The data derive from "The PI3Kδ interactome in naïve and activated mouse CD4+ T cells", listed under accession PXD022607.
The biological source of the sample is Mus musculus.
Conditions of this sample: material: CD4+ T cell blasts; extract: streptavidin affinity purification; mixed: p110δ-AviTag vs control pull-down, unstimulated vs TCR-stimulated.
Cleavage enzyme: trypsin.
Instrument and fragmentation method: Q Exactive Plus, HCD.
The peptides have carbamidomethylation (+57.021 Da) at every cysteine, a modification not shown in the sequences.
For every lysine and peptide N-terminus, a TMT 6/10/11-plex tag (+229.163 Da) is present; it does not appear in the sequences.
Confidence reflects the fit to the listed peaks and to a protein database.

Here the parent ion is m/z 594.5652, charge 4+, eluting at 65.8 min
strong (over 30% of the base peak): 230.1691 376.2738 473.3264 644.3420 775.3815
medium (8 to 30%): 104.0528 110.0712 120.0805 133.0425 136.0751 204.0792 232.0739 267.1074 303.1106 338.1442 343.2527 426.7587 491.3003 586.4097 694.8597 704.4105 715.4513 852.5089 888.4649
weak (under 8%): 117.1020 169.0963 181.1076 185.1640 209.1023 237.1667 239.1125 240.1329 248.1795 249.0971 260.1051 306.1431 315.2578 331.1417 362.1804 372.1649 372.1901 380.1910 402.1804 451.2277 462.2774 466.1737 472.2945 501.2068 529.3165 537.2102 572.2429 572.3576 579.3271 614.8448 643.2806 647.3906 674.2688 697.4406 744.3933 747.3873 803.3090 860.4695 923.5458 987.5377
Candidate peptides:
  IEGDMIVCAAYAHELPK - 99%
Elemental formula: C100[13C]8H173N23[15N]2O30S2; Monoisotopic mass: 2374.2431 Da; Backbone bonds with an ion: 15 of 16; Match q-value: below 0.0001; Source protein: Large ribosomal subunit protein uL18 (Rpl5, P47962); Residues whose order the peaks leave open: A10-Y11
Matched peaks:
* 104.0528 = immonium M
* 110.0712 = immonium H
* 133.0425 = immonium C(cam)
* 136.0751 = immonium Y
* 181.1076 = AH-CO internal
* 204.0792 = CA-CO internal
* 209.1023 = AH internal
* 230.1691 = intact tag
* 232.0739 = CA internal
* 237.1667 = y2^2
* 239.1125 = HE-CO internal
* 249.0971 = HE-H2O internal
* 260.1051 = VC internal
* 267.1074 = HE internal
* 303.1106 = CAA internal
* 306.1431 = AAY internal
* 315.2578 = a1
* 331.1417 = VCA internal
* 338.1442 = AHE internal
* 343.2527 = b1
* 362.1804 = HEL-H2O internal
* 372.1649 = YAH internal
* 376.2738 = y1
* 380.1910 = HEL internal
* 402.1804 = VCAA internal
* 426.7587 = y5^2
* 451.2277 = AHEL internal
* 462.2774 = y6^2
* 466.1737 = CAAY internal
* 472.2945 = b2
* 473.3264 = y2
* 501.2068 = YAHE internal
* 529.3165 = b3
* 579.3271 = y8^2
* 586.4097 = y3
* 614.8448 = y9^2
* 644.3420 = b4
* 694.8597 = y10^2
* 697.4406 = y4-H2O
* 715.4513 = y4
* 744.3933 = y11^2
* 747.3873 = a5
* 775.3815 = b5
* 852.5089 = y5
* 860.4695 = a6
* 888.4649 = b6
* 923.5458 = y6
* 987.5377 = b7